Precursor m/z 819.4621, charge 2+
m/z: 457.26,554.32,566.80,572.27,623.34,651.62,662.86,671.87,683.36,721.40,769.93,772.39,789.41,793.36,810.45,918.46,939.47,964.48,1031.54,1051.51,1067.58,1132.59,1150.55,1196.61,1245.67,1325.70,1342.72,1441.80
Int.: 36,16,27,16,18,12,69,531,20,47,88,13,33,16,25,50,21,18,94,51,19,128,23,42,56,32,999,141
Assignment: VPVPLTLEQQEKEK - high
Elemental formula: C73H124N18O24 | Calculated mass: 1636.9036 Da | Precursor mass error: +3.7 ppm | Explained intensity: 90% | Bond coverage: 8 of 13 | Observed mass: 1636.910 Da | Residues the ladder does not order: Q9-K14
Peak labels: 554.32 is internal PLTLE, 566.80 is y9²⁺, 623.34 is y10²⁺, 662.86 is y11-H2O²⁺, 671.87 is y11²⁺, 721.40 is y12²⁺, 769.93 is y13²⁺, 772.39 is y6-NH3, 789.41 is y6, 810.45 is parent-H2O²⁺, 918.46 is y7, 1031.54 is y8, 1132.59 is y9, 1245.67 is y10, 1325.70 is y11-NH3, 1342.72 is y11, 1441.80 is y12

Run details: The analysed material came from Arabidopsis thaliana. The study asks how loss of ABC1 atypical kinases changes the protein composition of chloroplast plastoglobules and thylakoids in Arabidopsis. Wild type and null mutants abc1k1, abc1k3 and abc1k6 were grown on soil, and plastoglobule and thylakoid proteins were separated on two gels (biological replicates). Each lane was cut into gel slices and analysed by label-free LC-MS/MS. Recorded for this sample: strain: Col-0; time: 2.5 weeks growth; medium: soil, 16 hour photoperiod. Proteins were digested with trypsin. Measurements were performed with Q Exactive as the instrument.